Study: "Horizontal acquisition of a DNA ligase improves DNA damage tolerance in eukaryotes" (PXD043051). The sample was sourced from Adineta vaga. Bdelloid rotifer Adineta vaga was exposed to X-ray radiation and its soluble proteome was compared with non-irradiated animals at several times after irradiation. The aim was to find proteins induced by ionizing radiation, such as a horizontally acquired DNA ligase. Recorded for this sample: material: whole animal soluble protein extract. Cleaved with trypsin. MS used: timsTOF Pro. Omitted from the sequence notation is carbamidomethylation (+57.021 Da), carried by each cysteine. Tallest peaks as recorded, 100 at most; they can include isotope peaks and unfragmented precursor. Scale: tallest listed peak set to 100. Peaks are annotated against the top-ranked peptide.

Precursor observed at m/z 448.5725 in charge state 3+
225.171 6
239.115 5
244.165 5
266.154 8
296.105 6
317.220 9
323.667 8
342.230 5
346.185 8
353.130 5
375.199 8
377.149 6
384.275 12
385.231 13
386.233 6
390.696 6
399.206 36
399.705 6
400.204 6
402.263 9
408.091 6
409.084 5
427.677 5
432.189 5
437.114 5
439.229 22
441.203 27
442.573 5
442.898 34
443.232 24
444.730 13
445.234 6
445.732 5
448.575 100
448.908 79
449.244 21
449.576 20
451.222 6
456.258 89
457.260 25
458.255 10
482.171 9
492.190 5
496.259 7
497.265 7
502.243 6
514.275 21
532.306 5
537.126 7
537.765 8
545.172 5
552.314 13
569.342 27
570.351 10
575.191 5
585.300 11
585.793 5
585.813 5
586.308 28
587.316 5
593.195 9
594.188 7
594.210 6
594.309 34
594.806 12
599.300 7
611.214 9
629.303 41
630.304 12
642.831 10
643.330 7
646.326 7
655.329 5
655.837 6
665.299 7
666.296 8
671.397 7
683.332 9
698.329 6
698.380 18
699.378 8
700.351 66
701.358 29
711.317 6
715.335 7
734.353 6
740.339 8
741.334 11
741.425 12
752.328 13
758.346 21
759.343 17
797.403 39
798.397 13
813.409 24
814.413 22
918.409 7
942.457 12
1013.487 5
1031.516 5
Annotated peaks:
precursor^3 448.575
b4 456.258
precursor^3 13C 448.908
y5-NH3 629.303
precursor-NH3^3 442.898
y10^2 594.309
b5 569.342
b4 13C 457.260
b7 813.409
precursor-NH3^3 13C 443.232
b7 13C 814.413
b4-NH3 439.229
y4-NH3 514.275
precursor^3 13C2 449.244
y6-NH3 758.346
precursor^3 13C3 449.576
b6 698.380
y6-NH3 13C 759.343
b5-NH3 552.314
y3-NH3 385.231
y7^2 444.730
b8 942.457
y10^2 13C 594.806
y5-NH3 13C 630.304
b10^2 585.300
b5 13C 570.351
y3 402.263
y4^2 266.154
y9^2 537.765
y5^2 323.667
b6 13C 699.378
y5 646.326
y7^2 13C 445.234
y3-NH3 13C 386.233
y8^2 502.243
y7^2 13C2 445.732
y10-NH3^2 585.793
precursor-H2O^3 442.573
b9 1013.487
Peptide: RLADLEDEARR (90%); or RIADLEDEARR (10%)
Leucine and isoleucine cannot be told apart here.
Share of listed intensity explained: 58%
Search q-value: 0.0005
Measured neutral mass: 1342.696 Da